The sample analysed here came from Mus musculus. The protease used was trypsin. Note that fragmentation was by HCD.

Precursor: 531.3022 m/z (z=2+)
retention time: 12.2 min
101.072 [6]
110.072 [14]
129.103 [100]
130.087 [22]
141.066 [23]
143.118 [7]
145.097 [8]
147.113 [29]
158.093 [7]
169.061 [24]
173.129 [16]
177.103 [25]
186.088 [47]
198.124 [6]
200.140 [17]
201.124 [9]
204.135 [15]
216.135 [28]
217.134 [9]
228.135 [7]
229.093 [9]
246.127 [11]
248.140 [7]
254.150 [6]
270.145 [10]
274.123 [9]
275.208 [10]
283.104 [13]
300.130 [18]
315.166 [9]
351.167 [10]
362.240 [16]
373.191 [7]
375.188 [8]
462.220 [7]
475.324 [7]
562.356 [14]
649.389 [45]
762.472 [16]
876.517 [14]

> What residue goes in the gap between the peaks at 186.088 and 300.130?
The gap equals 114.042 and corresponds to asparagine (N), which has a residue mass of 114.043.

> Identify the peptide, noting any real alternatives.
ANNLSSLSKK
Est. probability: 99%
Also possible: none

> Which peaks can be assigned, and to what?
* 129.103 = y1-H2O+
* 130.087 = y1-NH3+
* 147.113 = y1+
* 158.093 = a2+
* 169.061 = b2-NH3+
* 173.129 = int. LS-CO
* 186.088 = b2+
* 198.124 = int. SK-H2O
* 200.140 = int. NL-CO
* 201.124 = int. LS
* 216.135 = int. SK
* 228.135 = int. NL
* 229.093 = int. NN
* 275.208 = y2+
* 283.104 = b3-NH3+
* 300.130 = b3+
* 315.166 = int. NLS
* 362.240 = y3+
* 375.188 = int. SSLS
* 475.324 = y4+
* 562.356 = y5+
* 649.389 = y6+
* 762.472 = y7+
* 876.517 = y8+

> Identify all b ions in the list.
b2 and b3.

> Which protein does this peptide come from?
Vesicle-trafficking protein SEC22b (Sec22b, O08547), residues 170 to 179.

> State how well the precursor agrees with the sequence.
Compared with the calculated m/z (531.3011), the error amounts to +2.0 ppm.